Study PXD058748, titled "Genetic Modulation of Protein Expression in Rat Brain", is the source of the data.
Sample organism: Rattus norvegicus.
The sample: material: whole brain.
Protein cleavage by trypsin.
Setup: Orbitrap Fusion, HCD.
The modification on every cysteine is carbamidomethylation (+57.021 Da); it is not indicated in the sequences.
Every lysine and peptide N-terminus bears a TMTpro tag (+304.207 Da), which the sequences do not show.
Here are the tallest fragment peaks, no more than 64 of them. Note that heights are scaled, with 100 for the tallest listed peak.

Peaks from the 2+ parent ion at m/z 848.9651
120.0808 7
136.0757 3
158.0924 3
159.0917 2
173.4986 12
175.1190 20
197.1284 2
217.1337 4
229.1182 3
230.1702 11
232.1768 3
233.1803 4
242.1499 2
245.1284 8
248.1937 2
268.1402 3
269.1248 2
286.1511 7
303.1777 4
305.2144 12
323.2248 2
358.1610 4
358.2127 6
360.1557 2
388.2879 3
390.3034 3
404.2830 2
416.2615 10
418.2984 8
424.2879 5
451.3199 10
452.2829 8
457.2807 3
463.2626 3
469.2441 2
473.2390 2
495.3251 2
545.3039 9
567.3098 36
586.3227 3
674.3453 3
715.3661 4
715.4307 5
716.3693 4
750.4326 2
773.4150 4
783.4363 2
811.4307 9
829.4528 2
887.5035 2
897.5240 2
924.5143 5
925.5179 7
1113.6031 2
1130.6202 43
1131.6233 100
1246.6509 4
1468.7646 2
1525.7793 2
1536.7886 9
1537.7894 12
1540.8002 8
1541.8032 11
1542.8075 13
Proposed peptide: FDPFIVEEIQR
Conf.: almost certain
Chemical formula: C73[13C]7H122N16[15N]2O22 | Cleavages seen: 9 of 10 | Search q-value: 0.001 | Order not fixed by the main ion series: P3-F4
Ions assigned:
120.0808 7 F immonium
136.0757 3 ?
158.0924 3 y1-NH3+
159.0917 2 ?
173.4986 12 ?
175.1190 20 y1+
197.1284 2 ?
217.1337 4 ?
229.1182 3 ?
230.1702 11 ?
232.1768 3 ?
233.1803 4 ?
242.1499 2 ?
245.1284 8 ?
248.1937 2 ?
268.1402 3 ?
269.1248 2 ?
286.1511 7 y2-NH3+
303.1777 4 y2+
305.2144 12 whole tag
323.2248 2 ?
358.1610 4 int(VEE)
358.2127 6 int(PFI)
360.1557 2 int(DPF)
388.2879 3 ?
390.3034 3 ?
404.2830 2 ?
416.2615 10 y3+
418.2984 8 ?
424.2879 5 a1+
451.3199 10 ?
452.2829 8 b1+
457.2807 3 int(PFIV)
463.2626 3 ?
469.2441 2 ?
473.2390 2 int(DPFI)
495.3251 2 ?
545.3039 9 y4+
567.3098 36 b2+
586.3227 3 int(PFIVE)
674.3453 3 y5+
715.3661 4 int(PFIVEE)
715.4307 5 ?
716.3693 4 ?
750.4326 2 ?
773.4150 4 y6+
783.4363 2 a4+
811.4307 9 b4+
829.4528 2 ?
887.5035 2 ?
897.5240 2 ?
924.5143 5 b5+
925.5179 7 ?
1113.6031 2 y9-NH3+
1130.6202 43 y9+
1131.6233 100 ?
1246.6509 4 ?
1468.7646 2 ?
1525.7793 2 ?
1536.7886 9 ?
1537.7894 12 ?
1540.8002 8 ?
1541.8032 11 ?
1542.8075 13 ?